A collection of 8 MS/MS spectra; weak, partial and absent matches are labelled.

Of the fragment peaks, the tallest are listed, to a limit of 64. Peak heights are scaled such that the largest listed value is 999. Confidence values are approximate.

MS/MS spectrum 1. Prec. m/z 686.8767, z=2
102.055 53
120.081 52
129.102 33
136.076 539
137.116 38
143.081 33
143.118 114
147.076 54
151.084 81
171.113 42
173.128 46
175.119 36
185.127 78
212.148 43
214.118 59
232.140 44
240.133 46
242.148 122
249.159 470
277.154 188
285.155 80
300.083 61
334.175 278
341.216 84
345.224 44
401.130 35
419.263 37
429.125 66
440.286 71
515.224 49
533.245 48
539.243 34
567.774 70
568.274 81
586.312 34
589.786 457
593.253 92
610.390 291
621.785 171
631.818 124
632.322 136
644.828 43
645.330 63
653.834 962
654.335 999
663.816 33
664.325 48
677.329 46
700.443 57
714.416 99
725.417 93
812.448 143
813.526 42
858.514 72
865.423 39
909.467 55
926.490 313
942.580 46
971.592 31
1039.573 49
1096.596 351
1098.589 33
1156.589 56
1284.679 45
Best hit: YLGINSDGLVVGR[Label:13C(6)15N(4)] [99%]
Calculated mass: 1371.7386 Da
Mass error: +0.2 ppm
Organism: Homo sapiens
Annotated peaks:
ion	m/z
Imm-Y	136.076
y1	185.127
y2	242.148
a2	249.159
b2	277.154
internal-GIN	285.155
b3	334.175
y3	341.216
y4	440.286
y6	610.390
y7	725.417
y8	812.448
y9-NH3	909.467
y9	926.490
y10	1039.573
y11	1096.596

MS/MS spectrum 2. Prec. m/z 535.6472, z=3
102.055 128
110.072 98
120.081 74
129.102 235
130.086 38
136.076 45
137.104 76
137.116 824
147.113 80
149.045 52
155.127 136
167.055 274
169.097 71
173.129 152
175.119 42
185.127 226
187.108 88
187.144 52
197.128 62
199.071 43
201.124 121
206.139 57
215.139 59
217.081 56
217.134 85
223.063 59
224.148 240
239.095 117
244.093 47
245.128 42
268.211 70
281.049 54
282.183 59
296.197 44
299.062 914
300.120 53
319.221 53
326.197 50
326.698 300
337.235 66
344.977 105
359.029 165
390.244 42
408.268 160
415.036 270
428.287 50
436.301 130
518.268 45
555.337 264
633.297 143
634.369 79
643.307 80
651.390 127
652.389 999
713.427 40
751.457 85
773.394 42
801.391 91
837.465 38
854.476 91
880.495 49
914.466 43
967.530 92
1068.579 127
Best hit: SK[Label:13C(6)15N(2)]ITVTSEVPFSK[Label:13C(6)15N(2)]R[Label:13C(6)15N(4)] [99%]
Calculated mass: 1603.9144 Da
Mass error: +3.4 ppm
Organism: Homo sapiens
Annotated peaks:
ion	m/z
Imm-E	102.055
Imm-F	120.081
y1	185.127
b2-H2O	206.139
b2	224.148
b3-H2O	319.221
y5++	326.698
b3	337.235
y3	408.268
y4	555.337
y5	652.389
y6	751.457
b8	854.476
y7	880.495
y8	967.530
y9	1068.579

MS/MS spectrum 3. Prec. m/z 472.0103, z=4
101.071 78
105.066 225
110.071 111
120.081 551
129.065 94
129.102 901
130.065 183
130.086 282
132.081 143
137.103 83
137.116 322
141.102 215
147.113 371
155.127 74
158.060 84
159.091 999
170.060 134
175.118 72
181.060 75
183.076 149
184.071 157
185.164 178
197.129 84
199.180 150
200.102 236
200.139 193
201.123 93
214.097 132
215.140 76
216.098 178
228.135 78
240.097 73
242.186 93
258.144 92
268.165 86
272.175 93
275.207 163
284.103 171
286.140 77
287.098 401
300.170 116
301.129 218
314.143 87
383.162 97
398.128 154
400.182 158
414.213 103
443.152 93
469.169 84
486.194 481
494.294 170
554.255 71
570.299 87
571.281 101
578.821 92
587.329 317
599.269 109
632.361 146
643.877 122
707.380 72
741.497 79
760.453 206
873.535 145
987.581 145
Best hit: AQND[Carbamidomethyl]LIWNIKDELKK [70%]
Annotated peaks:
ion	m/z
Imm-Q	101.071
y1-H2O	129.102
y1-NH3	130.086
y1	147.113
Imm-W	159.091
b2-NH3	183.076
b2	200.102
y2	275.207
b3	314.143
internal-ND[Carbamidomethyl]L	400.182
internal-IWN	414.213
b4-NH3	469.169
b4	486.194
y8++	494.294
y9-NH3++	578.821
y9++	587.329
y5	632.361
y10++	643.877
y6	760.453
y7	873.535
y8	987.581

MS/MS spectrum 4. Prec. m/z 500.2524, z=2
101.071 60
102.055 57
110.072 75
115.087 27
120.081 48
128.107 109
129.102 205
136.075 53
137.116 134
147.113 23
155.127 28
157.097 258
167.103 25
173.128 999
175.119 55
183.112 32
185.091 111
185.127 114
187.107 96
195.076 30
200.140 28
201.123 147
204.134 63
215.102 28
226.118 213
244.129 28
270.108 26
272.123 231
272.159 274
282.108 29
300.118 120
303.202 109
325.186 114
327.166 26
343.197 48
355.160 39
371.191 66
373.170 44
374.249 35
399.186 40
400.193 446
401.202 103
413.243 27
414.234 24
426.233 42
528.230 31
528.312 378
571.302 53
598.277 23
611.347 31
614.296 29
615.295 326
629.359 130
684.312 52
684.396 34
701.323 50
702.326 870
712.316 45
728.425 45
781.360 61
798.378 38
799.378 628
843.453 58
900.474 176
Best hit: SLPSDVESR[Label:13C(6)15N(4)] [99%]
Calculated mass: 998.4908 Da
Mass error: -0.6 ppm
Organism: Homo sapiens
Annotated peaks:
ion	m/z
Imm-E	102.055
internal-PS-CO	157.097
a2	173.128
b2-H2O	183.112
internal-PS	185.091
y1	185.127
internal-DV-CO	187.107
b2	201.123
internal-DV	215.102
y2	272.159
internal-PSD-H2O	282.108
internal-PSD	300.118
internal-PSDV	399.186
y7++	400.193
y3	401.202
internal-PSDVE	528.230
y5	615.295
y6-H2O	684.312
y6	702.326
y7	799.378

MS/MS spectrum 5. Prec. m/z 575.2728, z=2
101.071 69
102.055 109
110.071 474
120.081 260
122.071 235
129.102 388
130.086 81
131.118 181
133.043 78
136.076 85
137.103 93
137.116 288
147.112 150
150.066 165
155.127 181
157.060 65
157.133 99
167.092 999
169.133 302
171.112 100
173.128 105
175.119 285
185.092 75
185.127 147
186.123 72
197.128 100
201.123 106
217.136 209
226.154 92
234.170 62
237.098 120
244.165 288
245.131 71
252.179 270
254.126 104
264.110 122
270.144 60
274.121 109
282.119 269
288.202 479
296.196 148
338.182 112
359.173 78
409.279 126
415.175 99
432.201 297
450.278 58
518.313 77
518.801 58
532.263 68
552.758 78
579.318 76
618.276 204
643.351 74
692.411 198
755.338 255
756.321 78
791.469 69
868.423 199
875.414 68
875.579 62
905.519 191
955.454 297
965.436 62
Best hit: H[Carbamidomethyl]SIHWPC[Carbamidomethyl]R [70%]; alternatively [Carbamidomethyl]-HSIHWPC[Carbamidomethyl]R [20%]
Localization is not certain.
Organism: Homo sapiens
Annotated peaks (first sequence):
ion	m/z
Imm-H	110.071
Imm-C(cam)	133.043
a1	167.092
y1	175.119
a2	254.126
b2-H2O	264.110
b2	282.119
internal-SIH	338.182
y3-NH3	415.175
y3	432.201
b4	532.263
y4	618.276
y5	755.338
y6	868.423
y7	955.454

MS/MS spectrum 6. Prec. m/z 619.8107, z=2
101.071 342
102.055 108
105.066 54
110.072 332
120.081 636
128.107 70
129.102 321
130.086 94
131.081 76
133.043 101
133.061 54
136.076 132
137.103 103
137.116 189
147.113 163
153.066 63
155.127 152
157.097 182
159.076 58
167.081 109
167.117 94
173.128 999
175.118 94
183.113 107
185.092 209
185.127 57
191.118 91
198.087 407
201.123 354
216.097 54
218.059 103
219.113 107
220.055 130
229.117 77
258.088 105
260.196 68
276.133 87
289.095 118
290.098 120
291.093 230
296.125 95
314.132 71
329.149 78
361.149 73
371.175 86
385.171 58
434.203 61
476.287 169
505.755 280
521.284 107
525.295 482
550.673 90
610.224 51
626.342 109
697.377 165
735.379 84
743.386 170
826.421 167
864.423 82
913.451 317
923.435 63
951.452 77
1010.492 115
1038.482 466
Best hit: LDPSEATPC[Carbamidomethyl]IK[Label:13C(6)15N(2)] [99%]
Calculated mass: 1237.6104 Da
Mass error: -2.9 ppm
Annotated peaks:
ion	m/z
Imm-E	102.055
Imm-C(cam)	133.043
y1-H2O	137.116
y1	155.127
a2	201.123
b2	229.117
internal-PSE-H2O	296.125
internal-PSE	314.132
internal-PC[Carbamidomethyl]I	371.175
internal-PSEA	385.171
y9++	505.755
y4	525.295
y5	626.342
y6	697.377
y7	826.421
y8	913.451
y9	1010.492

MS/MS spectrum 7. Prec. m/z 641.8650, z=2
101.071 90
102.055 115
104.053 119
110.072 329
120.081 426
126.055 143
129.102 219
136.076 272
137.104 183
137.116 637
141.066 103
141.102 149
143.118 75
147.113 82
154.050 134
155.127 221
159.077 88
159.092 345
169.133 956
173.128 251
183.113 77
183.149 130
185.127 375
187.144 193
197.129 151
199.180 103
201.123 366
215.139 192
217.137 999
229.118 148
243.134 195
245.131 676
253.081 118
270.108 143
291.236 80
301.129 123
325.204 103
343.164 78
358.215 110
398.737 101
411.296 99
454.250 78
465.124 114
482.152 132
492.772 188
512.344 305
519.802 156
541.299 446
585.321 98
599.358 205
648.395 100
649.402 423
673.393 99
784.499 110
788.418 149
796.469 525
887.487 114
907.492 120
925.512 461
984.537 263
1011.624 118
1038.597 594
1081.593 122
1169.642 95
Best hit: LMLEFHTLLR[Label:13C(6)15N(4)] [99%]
Calculated mass: 1281.7143 Da
Mass error: +0.9 ppm
Organism: Homo sapiens
Annotated peaks:
ion	m/z
Imm-E	102.055
Imm-M	104.053
Imm-H	110.072
Imm-F	120.081
y1	185.127
internal-TL-CO	187.144
internal-TL-H2O	197.129
internal-TL	215.139
a2	217.137
internal-LE	243.134
b2	245.131
y5++	325.204
b3	358.215
y6++	398.737
y3	411.296
y7-H2O++	454.250
y4	512.344
y8++	519.802
y9++	585.321
y5	649.402
y6	796.469
y7-H2O	907.492
y7	925.512
y8	1038.597
y9	1169.642

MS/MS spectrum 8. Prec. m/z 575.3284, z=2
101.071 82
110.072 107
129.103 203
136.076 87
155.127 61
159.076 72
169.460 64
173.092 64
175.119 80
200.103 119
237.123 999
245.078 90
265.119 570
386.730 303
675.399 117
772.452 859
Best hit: TYIPPK[Label:13C(6)15N(2)]GETK[Label:13C(6)15N(2)] [75%]
Annotated peaks:
ion	m/z
Imm-Y	136.076
y1	155.127
a2	237.123
b2	265.119
y7++	386.730
y6	675.399
y7	772.452

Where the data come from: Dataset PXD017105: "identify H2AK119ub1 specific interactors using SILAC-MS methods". The sample material stems from Homo sapiens. Recorded for this sample: strain: HEK293T; material: nuclear extract pull-down; extract: mononucleosome pull-down, in-gel digest; bait: H2AK119ub1 mononucleosome and unmodified H2A mononucleosome mixed. Cleaved with trypsin. MS instrument: Q Exactive | fragmentation: HCD.